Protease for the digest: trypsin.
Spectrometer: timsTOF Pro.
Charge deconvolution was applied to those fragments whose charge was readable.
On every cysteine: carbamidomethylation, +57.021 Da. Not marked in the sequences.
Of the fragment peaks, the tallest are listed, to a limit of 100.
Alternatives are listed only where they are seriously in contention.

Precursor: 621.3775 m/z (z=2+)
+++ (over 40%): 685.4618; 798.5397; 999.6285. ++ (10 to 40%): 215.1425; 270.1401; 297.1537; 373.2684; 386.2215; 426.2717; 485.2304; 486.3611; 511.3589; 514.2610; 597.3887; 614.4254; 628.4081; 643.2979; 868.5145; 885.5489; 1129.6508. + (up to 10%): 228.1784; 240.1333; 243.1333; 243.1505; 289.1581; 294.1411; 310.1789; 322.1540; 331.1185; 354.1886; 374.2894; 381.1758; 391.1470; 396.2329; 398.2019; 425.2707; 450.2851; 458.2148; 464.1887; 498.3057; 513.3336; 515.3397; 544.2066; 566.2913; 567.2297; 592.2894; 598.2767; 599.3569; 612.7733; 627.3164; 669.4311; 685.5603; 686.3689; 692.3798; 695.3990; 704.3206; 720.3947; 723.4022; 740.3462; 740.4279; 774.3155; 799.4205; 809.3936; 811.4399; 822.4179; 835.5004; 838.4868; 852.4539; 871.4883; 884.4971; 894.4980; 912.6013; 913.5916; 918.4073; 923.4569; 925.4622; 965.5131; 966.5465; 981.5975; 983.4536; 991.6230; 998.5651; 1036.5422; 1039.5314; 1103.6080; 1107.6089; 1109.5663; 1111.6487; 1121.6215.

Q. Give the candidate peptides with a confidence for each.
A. {"LESNIAQLLLK": "99%"}

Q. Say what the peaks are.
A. y4 (486.3611), y5 (614.4254), y6 (685.4618), y7 (798.5397), y8 (912.6013), y9 (999.6285), b2 (243.1333), y5-NH3 (597.3887), y9-H2O (981.5975), y10-NH3 (1111.6487), b8-NH3 (852.4539), b9-NH3 (965.5131), a2 (215.1425), internal IAQL (426.2717)

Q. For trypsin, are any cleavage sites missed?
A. No missed sites.